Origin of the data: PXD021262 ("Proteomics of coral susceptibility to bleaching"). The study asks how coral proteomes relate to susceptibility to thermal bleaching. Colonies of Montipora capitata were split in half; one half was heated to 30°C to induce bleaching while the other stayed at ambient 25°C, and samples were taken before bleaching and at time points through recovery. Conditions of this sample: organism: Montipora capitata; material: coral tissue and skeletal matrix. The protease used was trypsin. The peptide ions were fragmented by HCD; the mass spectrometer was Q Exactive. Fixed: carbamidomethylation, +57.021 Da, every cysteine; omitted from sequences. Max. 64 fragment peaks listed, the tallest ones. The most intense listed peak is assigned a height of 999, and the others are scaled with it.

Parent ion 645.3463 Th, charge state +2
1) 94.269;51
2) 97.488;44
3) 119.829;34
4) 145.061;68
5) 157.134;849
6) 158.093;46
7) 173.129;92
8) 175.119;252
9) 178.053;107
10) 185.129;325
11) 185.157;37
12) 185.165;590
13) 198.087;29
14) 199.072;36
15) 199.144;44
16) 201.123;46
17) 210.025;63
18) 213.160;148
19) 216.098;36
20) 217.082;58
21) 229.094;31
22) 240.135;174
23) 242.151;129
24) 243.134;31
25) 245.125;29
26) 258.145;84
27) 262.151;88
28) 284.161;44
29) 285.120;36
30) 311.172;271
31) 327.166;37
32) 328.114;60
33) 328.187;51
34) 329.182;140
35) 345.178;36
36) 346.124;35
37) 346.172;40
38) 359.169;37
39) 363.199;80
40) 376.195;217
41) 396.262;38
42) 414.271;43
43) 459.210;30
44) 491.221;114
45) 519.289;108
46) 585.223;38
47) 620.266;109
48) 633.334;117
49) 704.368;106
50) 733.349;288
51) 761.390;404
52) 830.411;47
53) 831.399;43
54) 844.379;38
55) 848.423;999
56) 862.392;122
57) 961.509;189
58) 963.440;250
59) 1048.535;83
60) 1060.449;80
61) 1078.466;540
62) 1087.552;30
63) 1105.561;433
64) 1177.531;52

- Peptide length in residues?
  Length: 14 residues.

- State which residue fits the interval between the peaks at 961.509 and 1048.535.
  Subtraction gives 87.026, which matches the residue mass of serine (S) (87.032).

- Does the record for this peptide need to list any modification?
  Negative.

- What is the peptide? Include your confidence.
  AIGSISGANGVTSR
Assignment confidence: high, 99%

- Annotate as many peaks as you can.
  175.119: y1, 262.151: y2, 363.199: y3, 519.289: y5, 633.334: y6, 704.368: y7, 761.390: y8, 848.423: y9, 961.509: y10, 1048.535: y11, 1105.561: y12, 185.129: b2, 242.151: b3, 329.182: b4, 158.093: y1-NH3, 245.125: y2-NH3, 346.172: y3-NH3, 830.411: y9-H2O, 831.399: y9-NH3, 1087.552: y12-H2O, 311.172: b4-H2O, 157.134: a2, 145.061: GS internal, 173.129: SI-CO internal, 198.087: SGA-H2O internal, 201.123: SI internal, 216.098: SGA internal, 240.135: IGS-H2O internal, 258.145: IGS internal, 345.178: GSIS internal

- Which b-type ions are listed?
  b2, b3 and b4.